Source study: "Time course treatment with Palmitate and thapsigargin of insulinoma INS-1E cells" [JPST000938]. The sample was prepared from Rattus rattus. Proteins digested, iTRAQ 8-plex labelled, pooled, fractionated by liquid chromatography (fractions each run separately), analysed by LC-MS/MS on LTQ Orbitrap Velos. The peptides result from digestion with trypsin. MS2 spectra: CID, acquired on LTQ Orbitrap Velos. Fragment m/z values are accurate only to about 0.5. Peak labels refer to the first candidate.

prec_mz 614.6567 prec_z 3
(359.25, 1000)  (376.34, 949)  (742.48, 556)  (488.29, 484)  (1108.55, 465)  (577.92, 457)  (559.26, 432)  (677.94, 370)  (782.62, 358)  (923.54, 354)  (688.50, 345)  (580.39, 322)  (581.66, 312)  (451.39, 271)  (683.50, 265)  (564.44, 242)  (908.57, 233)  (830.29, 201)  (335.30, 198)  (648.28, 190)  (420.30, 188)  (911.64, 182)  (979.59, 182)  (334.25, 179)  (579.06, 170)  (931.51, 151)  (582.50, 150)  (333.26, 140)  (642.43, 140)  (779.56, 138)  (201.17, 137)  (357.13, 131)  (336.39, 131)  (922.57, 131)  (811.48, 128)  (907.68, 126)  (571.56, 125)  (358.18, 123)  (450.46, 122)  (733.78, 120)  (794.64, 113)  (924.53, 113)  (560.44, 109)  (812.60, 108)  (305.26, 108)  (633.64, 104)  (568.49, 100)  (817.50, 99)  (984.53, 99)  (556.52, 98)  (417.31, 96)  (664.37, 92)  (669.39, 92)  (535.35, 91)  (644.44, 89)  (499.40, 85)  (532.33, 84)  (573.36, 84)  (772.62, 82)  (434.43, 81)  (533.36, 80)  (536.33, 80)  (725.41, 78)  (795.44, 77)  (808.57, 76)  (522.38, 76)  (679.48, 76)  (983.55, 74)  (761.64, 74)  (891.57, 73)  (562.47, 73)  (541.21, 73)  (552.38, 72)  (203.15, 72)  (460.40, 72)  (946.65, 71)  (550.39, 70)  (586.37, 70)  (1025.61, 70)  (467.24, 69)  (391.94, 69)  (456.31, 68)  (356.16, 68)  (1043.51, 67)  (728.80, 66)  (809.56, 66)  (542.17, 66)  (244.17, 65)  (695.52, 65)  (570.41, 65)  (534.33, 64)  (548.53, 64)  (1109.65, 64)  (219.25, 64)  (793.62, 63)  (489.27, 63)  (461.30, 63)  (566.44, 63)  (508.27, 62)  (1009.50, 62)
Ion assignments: y3 = 359.25, y4 = 488.29, y5 = 559.26, y6 = 688.50, y7 = 817.50, y8 = 931.51, y10++ = 580.39, b1 = 376.34, b3 = 570.41, b4 = 683.50, b5 = 782.62, b6 = 911.64, b7 = 1025.61, b8++ = 577.92, b9++ = 642.43, b10++ = 677.94, b11++ = 742.48, y2-H2O = 244.17, y9-NH3 = 1043.51, b3-H2O = 552.38, b9-H2O++ = 633.64, y4 isotope = 489.27, y5 isotope = 560.44
Peptide call: (+304.21)-APPLVENEEAEPSR
Chance of being right: 99%
Modified residues: an iTRAQ 8-plex tag on the N-terminus | Chemical formula: C72[13C]7H128N21[15N]O28 | Bonds covered: 10 of 13 | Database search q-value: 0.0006 | From protein: PDZ domain-containing protein GIPC1 (Gipc1, Q9Z254) | Position in protein: 11-24 | Residues the ladder does not order: P12-R14